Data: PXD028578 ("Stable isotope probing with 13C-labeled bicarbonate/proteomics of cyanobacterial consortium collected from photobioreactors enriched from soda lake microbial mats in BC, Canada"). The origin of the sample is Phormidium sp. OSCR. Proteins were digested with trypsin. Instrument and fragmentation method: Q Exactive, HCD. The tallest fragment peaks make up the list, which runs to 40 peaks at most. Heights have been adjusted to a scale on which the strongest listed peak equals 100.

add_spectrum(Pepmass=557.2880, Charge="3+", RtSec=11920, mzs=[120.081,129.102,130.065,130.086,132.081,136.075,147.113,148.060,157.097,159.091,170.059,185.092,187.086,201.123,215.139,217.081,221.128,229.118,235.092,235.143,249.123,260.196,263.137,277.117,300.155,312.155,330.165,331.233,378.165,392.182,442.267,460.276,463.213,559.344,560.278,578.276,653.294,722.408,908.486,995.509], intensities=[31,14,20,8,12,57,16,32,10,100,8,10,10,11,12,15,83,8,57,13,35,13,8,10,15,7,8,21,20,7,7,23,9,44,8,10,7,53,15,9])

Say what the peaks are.
m/z 120.081: imm F
m/z 129.102: y(1)-H2O
m/z 130.086: y(1)-NH3
m/z 136.075: imm Y
m/z 147.113: y(1)
m/z 157.097: int(SP-CO)
m/z 159.091: imm W
m/z 185.092: int(SP)
m/z 201.123: int(LS)
m/z 221.128: a(2)
m/z 229.118: int(VE)
m/z 235.143: int(YV-CO)
m/z 249.123: b(2)
m/z 260.196: y(2)
m/z 263.137: int(YV)
m/z 277.117: int(FE)
m/z 300.155: int(VEA)
m/z 312.155: int(ELS-H2O)
m/z 330.165: int(ELS)
m/z 331.233: y(3)
m/z 378.165: b(3)
m/z 392.182: int(YVE)
m/z 442.267: y(4)-H2O
m/z 460.276: y(4)
m/z 559.344: y(5)
m/z 578.276: b(5)
m/z 722.408: y(6)
m/z 908.486: y(7)
m/z 995.509: y(8)

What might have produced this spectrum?
  TFELSPSWYVEALK, 99%

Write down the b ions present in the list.
b2, b3 and b5.

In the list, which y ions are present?
y1, y2, y3, y4, y5, y6, y7 and y8.

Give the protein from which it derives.
Phycocyanin, alpha subunit (Osc7112_2008, K9VG69, Phormidium nigroviride), residues 121 to 134; number of other genes with the same peptide: 1.